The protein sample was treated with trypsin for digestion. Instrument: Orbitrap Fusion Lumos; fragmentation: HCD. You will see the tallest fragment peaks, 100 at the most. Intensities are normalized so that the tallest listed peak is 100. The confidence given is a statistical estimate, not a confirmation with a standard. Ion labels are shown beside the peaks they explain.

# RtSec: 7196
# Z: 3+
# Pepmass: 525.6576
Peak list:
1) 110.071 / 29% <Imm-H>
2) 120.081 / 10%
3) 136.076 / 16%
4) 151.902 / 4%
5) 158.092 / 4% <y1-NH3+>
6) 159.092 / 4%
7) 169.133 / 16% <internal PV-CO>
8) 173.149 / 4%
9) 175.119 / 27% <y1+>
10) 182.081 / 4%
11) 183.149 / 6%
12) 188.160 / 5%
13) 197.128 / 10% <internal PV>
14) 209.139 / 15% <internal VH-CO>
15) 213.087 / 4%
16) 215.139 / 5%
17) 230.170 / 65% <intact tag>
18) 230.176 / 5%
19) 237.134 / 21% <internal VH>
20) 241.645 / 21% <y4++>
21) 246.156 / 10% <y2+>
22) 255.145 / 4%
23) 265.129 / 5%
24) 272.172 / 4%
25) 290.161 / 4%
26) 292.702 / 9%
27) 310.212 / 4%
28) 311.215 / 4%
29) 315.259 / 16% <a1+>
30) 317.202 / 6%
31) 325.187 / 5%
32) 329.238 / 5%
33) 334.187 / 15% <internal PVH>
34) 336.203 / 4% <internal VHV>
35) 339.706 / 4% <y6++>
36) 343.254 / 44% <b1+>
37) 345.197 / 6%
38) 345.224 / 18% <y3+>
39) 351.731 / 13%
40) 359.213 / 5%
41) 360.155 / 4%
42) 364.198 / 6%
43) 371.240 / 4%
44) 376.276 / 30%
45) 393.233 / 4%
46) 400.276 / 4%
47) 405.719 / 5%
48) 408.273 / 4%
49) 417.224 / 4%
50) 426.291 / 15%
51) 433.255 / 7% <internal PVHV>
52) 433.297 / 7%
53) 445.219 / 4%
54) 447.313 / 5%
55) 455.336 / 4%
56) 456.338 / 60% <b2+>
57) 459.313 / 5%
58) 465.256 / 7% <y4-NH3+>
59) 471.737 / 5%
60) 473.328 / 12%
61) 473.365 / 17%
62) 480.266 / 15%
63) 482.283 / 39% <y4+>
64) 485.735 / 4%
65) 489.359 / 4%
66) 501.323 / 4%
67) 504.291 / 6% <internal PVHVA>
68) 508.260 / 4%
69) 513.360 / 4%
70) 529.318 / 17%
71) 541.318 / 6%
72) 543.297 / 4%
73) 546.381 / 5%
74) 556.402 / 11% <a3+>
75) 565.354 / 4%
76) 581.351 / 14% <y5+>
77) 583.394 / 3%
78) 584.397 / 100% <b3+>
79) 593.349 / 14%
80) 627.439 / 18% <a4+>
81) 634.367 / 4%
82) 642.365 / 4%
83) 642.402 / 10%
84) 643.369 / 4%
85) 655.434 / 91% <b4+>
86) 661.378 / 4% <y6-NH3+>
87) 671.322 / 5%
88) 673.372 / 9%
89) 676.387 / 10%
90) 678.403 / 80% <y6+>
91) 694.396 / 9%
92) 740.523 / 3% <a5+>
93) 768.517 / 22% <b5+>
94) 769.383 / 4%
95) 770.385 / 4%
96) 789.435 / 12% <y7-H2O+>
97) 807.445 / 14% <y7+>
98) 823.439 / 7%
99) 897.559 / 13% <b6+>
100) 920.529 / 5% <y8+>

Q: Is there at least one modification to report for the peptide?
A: Yes, this peptide carries a TMT 6/10/11-plex tag on the N-terminus.

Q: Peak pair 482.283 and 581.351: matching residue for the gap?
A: Measured gap 99.068 versus residue mass 99.068: a match to valine (V).

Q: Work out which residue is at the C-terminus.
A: The residue is arginine (R).

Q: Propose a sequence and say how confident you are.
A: {"(tmt)-LLQALEPVHVAR": "confident"}

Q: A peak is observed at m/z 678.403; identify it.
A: m/z 678.403 is identified as y6+, representing the last 6 residues (PVHVAR), charge 1+.

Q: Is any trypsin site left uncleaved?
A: No missed cleavages.

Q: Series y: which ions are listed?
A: y1, y2, y3, y4, y5, y6, y7 and y8.

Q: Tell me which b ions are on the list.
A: b1, b2, b3, b4, b5 and b6.